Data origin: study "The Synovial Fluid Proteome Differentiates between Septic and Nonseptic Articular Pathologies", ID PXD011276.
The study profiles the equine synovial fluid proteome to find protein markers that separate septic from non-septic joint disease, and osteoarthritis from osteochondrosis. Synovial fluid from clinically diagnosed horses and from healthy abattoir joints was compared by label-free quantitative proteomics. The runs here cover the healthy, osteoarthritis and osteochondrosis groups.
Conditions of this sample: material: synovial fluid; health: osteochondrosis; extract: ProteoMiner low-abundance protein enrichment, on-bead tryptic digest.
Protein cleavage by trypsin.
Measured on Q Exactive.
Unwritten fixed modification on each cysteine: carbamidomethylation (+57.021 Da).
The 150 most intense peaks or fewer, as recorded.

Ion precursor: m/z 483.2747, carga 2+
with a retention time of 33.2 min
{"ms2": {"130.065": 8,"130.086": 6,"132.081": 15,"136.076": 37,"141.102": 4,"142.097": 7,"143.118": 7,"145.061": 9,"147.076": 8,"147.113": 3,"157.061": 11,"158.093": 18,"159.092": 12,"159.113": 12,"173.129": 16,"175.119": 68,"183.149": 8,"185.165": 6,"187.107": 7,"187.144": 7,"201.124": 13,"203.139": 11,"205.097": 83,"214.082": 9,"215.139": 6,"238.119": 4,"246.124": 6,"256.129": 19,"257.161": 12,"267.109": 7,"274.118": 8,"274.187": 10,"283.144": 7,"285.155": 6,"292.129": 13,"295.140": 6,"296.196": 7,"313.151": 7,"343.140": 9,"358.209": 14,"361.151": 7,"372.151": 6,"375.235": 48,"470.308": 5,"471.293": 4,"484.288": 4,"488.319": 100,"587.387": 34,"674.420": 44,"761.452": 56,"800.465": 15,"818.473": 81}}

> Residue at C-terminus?
The residue is arginine (R).

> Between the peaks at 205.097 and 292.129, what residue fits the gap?
The residue matching the gap of 87.032 is serine (S), residue mass 87.032.

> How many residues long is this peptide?
9 residues in total.

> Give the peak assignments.
145.06 int GS
158.09 y1-NH3
159.11 int SV-CO
173.13 int TV-CO
175.12 y1
187.11 int SV
187.14 int IT-CO
201.12 int TV
205.10 b2
215.14 int IT
257.16 y2-NH3
274.12 b3-H2O
274.19 y2
292.13 b3
358.21 y3-NH3
361.15 b4-H2O
375.24 y3
470.31 y4-H2O
471.29 y4-NH3
488.32 y4
587.39 y5
674.42 y6
761.45 y7
800.47 y8-H2O
818.47 y8

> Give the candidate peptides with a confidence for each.
#1 FGSSVITVR (99%)

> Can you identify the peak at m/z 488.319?
m/z 488.319 is due to y4, that is, the last 4 residues (ITVR), charge 1+.

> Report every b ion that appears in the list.
b2 and b3.

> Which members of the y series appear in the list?
y1, y2, y3, y4, y5, y6, y7 and y8.

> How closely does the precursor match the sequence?
Error in ppm: +0.7 (calculated m/z 483.2744).